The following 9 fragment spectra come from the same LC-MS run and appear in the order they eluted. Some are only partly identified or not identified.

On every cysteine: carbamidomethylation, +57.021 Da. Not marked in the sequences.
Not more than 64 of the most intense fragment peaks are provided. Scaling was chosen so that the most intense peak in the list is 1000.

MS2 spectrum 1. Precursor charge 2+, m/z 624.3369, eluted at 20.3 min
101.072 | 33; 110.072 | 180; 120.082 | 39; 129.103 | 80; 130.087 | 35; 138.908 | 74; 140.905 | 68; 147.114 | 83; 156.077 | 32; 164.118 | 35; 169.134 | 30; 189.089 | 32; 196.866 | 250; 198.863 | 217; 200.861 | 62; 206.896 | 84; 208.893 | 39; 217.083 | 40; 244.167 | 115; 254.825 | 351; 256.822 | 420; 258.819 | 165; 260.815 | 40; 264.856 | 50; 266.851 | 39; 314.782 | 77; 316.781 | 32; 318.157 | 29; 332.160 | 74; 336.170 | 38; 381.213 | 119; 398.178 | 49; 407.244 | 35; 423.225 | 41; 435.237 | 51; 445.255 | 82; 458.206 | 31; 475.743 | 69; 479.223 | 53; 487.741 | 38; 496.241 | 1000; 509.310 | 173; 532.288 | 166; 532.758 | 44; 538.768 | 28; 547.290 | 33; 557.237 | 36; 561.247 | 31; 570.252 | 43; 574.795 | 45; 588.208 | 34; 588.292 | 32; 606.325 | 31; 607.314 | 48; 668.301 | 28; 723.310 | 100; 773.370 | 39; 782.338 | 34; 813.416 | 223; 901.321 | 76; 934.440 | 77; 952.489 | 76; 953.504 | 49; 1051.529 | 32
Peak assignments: no ion series assigned
Likeliest peptide: no peptide assigned

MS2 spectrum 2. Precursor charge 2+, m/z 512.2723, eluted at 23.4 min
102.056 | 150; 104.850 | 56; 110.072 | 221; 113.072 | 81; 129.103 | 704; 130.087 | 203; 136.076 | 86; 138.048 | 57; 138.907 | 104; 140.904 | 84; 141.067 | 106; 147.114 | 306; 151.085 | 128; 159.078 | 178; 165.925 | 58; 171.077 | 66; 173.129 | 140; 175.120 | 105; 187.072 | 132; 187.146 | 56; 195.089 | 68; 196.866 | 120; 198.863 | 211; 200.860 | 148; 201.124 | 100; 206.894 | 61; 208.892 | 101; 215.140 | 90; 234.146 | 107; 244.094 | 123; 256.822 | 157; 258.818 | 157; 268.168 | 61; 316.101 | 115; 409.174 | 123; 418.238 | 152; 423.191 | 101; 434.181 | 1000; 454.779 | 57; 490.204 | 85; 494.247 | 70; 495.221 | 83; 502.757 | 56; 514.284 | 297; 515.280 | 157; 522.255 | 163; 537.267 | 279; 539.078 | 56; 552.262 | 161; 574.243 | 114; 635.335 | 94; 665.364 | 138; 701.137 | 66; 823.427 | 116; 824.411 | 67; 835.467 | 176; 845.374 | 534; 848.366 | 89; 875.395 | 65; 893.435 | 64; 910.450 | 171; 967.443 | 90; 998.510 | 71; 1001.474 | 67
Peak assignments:
y(1)-H2O+	129.103
y(1)+	147.114
y(1)-NH3+	130.087
y(9)+	910.450
y(5)+	522.255
a(2)+	173.129
y(8)+	823.427
y(2)+	234.146
b(2)+	201.124
y(6)+	635.335
y(9)-NH3+	893.435
Likeliest peptide: LSSTISNSSK
Est. probability: 0.90
Protein: Conserved oligomeric Golgi complex subunit 4 (COG4, Q59T37)
Residues whose order the peaks leave open: S3-T4, S6-S8

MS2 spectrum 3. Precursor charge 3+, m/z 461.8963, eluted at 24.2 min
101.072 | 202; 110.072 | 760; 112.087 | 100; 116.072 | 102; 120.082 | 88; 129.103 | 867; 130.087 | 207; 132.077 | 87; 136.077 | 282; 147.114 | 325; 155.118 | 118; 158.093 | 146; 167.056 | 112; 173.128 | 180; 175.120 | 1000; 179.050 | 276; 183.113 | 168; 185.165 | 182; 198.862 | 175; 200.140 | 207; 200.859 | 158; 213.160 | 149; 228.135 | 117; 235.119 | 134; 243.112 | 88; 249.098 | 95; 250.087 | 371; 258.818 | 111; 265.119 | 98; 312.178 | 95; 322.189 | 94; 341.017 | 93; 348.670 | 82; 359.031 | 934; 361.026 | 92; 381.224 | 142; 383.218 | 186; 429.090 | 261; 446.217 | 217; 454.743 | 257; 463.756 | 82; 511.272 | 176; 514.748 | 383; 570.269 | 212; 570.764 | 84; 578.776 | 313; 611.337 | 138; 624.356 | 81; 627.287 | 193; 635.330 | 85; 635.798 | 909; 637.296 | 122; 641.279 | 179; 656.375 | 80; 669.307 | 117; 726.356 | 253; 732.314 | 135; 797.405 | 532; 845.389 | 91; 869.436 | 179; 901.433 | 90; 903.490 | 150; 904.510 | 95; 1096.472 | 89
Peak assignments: no ion series assigned
Likeliest peptide: unassigned

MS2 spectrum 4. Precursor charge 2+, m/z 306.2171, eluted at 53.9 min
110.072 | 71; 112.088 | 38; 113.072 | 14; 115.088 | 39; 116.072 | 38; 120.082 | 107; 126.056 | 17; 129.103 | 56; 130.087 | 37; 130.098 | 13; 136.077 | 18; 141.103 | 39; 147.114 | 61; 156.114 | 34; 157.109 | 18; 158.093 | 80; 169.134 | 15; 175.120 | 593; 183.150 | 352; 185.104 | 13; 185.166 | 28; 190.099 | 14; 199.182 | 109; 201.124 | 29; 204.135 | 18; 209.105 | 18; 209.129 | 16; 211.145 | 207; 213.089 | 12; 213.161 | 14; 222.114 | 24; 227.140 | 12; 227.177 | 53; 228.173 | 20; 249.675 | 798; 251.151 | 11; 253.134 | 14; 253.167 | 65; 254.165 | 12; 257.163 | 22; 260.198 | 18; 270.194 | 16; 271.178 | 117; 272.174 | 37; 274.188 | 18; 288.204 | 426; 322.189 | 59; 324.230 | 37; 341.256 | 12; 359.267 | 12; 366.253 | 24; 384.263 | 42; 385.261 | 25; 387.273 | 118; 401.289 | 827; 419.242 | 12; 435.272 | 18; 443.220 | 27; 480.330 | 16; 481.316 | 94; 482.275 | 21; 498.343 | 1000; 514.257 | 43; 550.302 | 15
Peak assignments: no ion series assigned
Likeliest peptide: unassigned

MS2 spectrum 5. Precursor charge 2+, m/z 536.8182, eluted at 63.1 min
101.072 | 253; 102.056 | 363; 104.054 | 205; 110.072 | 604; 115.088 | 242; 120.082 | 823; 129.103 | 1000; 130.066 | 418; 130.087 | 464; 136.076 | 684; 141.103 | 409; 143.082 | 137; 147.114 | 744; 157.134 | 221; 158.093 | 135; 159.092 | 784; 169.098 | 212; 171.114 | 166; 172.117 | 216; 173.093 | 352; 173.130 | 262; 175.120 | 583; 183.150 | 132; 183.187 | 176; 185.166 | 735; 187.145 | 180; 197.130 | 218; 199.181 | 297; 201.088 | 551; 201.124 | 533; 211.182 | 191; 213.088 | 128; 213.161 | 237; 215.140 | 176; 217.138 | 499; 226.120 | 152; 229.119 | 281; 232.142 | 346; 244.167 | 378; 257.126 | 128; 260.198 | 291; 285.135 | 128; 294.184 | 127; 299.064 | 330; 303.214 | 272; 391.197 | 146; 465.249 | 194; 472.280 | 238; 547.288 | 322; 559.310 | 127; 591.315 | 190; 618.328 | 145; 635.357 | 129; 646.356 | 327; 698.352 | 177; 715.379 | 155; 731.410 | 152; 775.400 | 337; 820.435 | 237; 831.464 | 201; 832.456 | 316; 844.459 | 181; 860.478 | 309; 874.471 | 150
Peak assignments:
y(1)-H2O+	129.103
y(1)+	147.114
a(2)+	185.166
y(1)-NH3+	130.087
y(8)+	860.478
y(2)+	260.198
y(4)+	472.280
b(2)+	213.161
y(5)+	559.310
Likeliest peptide: IVTSISPDIK
Est. probability: 0.80

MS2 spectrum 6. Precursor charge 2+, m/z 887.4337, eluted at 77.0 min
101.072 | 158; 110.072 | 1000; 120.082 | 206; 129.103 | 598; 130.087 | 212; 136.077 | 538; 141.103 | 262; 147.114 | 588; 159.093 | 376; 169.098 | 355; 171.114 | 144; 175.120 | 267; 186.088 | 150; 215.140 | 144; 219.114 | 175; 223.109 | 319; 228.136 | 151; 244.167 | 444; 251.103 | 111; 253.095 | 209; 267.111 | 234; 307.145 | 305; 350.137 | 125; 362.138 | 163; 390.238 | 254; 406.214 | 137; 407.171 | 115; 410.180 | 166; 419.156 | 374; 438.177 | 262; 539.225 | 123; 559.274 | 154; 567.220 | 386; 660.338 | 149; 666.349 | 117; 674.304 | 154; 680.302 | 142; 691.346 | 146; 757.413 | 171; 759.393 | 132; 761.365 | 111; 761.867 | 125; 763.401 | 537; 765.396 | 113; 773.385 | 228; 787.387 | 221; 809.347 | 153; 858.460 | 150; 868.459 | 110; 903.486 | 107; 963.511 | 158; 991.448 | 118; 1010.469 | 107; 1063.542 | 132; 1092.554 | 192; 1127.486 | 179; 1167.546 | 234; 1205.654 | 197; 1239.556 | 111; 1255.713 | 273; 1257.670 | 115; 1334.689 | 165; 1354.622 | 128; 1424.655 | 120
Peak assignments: no ion series assigned
Likeliest peptide: no reliable match

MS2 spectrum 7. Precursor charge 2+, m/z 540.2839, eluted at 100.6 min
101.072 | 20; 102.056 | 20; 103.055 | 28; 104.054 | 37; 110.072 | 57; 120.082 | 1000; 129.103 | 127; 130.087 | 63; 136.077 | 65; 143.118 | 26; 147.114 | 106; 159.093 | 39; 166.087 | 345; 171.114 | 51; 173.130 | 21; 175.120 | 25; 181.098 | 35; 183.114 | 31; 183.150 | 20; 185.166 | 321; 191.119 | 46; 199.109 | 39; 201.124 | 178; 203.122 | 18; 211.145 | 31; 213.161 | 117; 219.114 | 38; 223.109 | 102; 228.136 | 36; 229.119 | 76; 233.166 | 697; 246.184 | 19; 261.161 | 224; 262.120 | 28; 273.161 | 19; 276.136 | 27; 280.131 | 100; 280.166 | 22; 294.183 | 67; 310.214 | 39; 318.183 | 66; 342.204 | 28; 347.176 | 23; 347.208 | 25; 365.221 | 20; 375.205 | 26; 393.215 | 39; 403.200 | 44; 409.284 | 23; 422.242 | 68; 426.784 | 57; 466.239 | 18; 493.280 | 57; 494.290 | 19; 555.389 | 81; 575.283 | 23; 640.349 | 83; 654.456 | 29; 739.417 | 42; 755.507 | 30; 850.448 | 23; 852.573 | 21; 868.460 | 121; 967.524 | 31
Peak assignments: no ion series assigned
Likeliest peptide: none found
Several fragments fit a peptide of similar m/z: IVEVFAGAFK (2+, m/z 540.81): y(1)+ 147.114, b(2)+ 213.161, y(2)+ 294.183, b(3)+ 342.204, y(3)+ 365.221, y(4)+ 422.242, y(5)+ 493.280, y(6)+ 640.349, y(7)+ 739.417, y(8)+ 868.460, y(9)+ 967.524

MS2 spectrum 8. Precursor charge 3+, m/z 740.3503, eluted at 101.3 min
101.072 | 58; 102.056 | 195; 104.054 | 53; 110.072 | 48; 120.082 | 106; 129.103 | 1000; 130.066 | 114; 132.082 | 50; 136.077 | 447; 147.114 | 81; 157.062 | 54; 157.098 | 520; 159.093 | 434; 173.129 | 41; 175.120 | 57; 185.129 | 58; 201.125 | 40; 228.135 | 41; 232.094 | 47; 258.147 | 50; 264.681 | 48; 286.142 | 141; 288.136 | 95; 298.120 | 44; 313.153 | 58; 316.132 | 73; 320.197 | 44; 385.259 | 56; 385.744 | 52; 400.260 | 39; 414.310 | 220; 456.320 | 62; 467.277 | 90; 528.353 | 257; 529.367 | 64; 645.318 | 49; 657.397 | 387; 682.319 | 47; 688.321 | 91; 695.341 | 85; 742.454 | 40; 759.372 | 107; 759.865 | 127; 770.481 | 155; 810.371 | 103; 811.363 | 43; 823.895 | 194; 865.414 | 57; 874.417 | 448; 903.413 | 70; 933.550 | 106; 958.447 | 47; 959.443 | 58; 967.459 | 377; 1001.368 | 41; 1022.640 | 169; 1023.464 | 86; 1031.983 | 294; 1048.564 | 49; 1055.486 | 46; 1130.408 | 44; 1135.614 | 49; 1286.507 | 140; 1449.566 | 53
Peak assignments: no ion series assigned
Likeliest peptide: no peptide assigned

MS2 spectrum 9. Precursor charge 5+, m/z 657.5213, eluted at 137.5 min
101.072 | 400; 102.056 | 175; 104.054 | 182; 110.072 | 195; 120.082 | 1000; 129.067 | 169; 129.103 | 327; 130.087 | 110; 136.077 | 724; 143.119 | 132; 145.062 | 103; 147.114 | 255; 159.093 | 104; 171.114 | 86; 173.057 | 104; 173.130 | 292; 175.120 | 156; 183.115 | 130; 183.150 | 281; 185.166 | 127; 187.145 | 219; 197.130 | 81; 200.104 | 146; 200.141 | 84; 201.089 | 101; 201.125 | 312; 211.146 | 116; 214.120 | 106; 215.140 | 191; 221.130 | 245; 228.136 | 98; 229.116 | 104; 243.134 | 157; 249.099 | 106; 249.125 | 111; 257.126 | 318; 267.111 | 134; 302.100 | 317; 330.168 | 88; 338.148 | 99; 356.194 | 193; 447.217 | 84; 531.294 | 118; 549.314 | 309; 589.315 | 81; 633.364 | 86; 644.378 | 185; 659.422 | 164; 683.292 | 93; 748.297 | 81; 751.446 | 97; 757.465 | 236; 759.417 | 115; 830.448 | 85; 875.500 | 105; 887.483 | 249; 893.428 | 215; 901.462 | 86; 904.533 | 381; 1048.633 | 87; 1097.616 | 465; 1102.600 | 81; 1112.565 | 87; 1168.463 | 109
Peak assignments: no ion series assigned
Likeliest peptide: not identified

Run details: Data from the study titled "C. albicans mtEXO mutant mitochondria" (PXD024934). The origin of the sample is Candida albicans. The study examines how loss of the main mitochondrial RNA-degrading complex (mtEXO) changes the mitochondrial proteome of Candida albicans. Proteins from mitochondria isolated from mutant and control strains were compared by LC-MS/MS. Sample details: material: isolated mitochondria; extract: FASP trypsin digest. Enzymatic digestion was performed using trypsin. Fragment spectra were generated by HCD and measured on LTQ Orbitrap Elite.